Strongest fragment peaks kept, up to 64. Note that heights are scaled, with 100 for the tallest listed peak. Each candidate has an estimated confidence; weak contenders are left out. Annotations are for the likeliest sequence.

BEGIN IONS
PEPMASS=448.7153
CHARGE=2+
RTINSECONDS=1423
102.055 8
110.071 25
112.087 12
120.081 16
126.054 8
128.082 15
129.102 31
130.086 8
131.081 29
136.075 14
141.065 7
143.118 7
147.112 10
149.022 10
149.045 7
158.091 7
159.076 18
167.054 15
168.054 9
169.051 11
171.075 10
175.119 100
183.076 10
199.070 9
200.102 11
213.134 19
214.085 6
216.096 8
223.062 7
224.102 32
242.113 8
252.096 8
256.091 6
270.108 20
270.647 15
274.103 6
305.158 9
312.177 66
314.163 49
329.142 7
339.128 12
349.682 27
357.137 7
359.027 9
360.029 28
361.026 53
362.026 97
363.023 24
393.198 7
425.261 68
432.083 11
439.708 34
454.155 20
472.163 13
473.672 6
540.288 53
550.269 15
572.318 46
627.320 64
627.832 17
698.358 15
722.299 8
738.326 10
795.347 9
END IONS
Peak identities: y(1) +R at 175.119; y(2) +H at 312.177; y(3) +L at 425.261; y(4) +D at 540.288; y(4)^2 at 270.647; y(5) +S at 627.320; y(5)^2 at 314.163; y(6) +A at 698.358; y(6)^2 at 349.682; y(7)^2 +S at 393.198; b(2) +[Gln->pyro-Glu]-QS at 199.070; b(3) +A at 270.108; b(4) +S at 357.137; b(5) +D at 472.163; y(1)-NH3 at 158.091; y(5)-H2O^2 at 305.158; b(3)-H2O at 252.096; b(4)-H2O at 339.128; b(5)-H2O at 454.155; a(2) at 171.075; a(3) at 242.113; a(4) at 329.142; precursor-H2O^2 at 439.708; SA-CO internal at 131.081; SA-H2O internal at 141.065; SA internal at 159.076; ASD-H2O internal at 256.091; ASD internal at 274.103; imm H at 110.071; imm R-NH3 at 112.087
Possible sequences:
  [Gln->pyro-Glu]-QSASDLHR, 99%
Share of listed intensity explained: 55%
Source protein: RNA helicase (AXG93_1923s1700, A0A176VDJ7)
Position in protein: 406-413
Neutral mass: 895.416 Da
Order not fixed by the main ion series: none

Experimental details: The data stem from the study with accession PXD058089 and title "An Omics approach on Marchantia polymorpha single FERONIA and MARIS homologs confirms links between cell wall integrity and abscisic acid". The biological material was derived from Marchantia polymorpha. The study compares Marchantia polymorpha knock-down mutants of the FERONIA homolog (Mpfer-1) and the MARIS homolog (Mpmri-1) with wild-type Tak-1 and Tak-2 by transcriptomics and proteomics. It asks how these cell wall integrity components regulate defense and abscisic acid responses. The sample: run type: fraction series; material: thallus with rhizoids; pooled conditions: Tak-1, Tak-2, Mpfer-1, Mpmri-1; extract: strong cation exchange fractionation; fraction: SCX fraction 8. Cleavage enzyme: trypsin. MS2 spectra: HCD, acquired on Q Exactive Plus.